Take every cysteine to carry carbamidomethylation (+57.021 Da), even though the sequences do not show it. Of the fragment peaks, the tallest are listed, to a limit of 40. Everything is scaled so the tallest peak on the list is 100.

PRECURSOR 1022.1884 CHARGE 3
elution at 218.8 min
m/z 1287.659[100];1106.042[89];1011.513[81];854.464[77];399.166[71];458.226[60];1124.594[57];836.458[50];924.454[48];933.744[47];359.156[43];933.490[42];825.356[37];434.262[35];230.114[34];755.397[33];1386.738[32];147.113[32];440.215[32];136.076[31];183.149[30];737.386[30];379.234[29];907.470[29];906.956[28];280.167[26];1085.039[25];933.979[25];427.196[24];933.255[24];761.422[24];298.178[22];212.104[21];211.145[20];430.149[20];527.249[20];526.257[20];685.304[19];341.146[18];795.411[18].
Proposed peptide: QTEVPLSVPWDPSNQVYLSYNNVSSLK - 99%
Precursor error: +8.0 ppm
Backbone bonds with an ion: 13 of 26
Protein match: Acyl-coenzyme A thioesterase 11 (ACOT11, Q8WXI4)
Position in protein: 370-396
Protein's organism: Homo sapiens
Annotated peaks: y_1 at 147.11, y_4 at 434.26, y_7 at 761.42, y_9 at 1011.51, y_10 at 1124.59, y_11 at 1287.66, y_12 at 1386.74, y_16^2+ at 906.96, y_19^2+ at 1106.04, b_2 at 230.11, b_3 at 359.16, b_4 at 458.23, b_7 at 755.40, b_8 at 854.46, b_2-H2O at 212.10, b_3-H2O at 341.15, b_4-H2O at 440.22, b_7-H2O at 737.39, b_8-H2O at 836.46, internal PL-CO at 183.15, internal PL at 211.15, internal PLS-H2O at 280.17, internal PLS at 298.18, internal PWD at 399.17, internal PSNQ at 427.20, internal YLSY at 527.25, Y immonium at 136.08

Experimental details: Taxonomy: Homo sapiens. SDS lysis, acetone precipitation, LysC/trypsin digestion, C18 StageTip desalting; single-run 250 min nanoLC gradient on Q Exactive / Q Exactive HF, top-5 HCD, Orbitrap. The digestion used trypsin. MS/MS fragmentation: HCD.